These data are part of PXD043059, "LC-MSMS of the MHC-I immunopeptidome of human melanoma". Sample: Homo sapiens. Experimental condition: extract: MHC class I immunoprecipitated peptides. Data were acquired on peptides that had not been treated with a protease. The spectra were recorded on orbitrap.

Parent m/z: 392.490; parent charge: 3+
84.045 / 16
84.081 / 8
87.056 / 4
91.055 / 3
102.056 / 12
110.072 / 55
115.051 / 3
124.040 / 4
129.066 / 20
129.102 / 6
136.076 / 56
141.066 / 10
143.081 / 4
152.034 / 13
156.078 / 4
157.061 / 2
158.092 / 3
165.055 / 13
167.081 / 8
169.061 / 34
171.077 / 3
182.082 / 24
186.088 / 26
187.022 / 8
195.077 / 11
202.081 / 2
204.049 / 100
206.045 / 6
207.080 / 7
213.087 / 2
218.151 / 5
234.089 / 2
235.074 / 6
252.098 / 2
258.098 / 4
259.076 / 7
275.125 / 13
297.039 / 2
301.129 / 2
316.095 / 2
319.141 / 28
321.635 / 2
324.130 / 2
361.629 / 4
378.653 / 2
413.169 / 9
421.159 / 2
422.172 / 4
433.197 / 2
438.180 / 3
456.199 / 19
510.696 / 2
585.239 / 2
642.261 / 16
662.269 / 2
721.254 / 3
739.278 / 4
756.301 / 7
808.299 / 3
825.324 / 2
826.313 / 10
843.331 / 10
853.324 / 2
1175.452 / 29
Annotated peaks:
136.076,Imm-Y
110.072,Imm-H
169.061,b2-NH3
1175.452,precursor
319.141,y2
186.088,b2
182.082,y1
456.199,y3
84.045,Imm-E-H2O
642.261,y5
275.125,HH internal
102.056,Imm-E
843.331,y7
826.313,y7-NH3
413.169,y7-H2O 2+
207.080,M(+15.99)S-CO internal
756.301,y6
235.074,M(+15.99)S internal
87.056,Imm-N
739.278,y6-NH3
422.172,y7 2+
158.092,a2
321.635,y5 2+
324.130,GEH internal
825.324,y7-H2O
316.095,b3-NH3
301.129,y2-H2O
202.081,SN internal
378.653,y6 2+
585.239,y4
Possible sequences:
- GQM(+15.99)SNGEHHY, high, 99%
Chemical formula: C47H66N16O18S; Theoretical neutral mass: 1174.4462 Da; Intensity explained: 60%; Protein match: YTH domain-containing family protein 3 (YTHDF3, Q7Z739); Protein positions: 91-100; Protein's organism: Homo sapiens; Precursor neutral mass: 1174.448 Da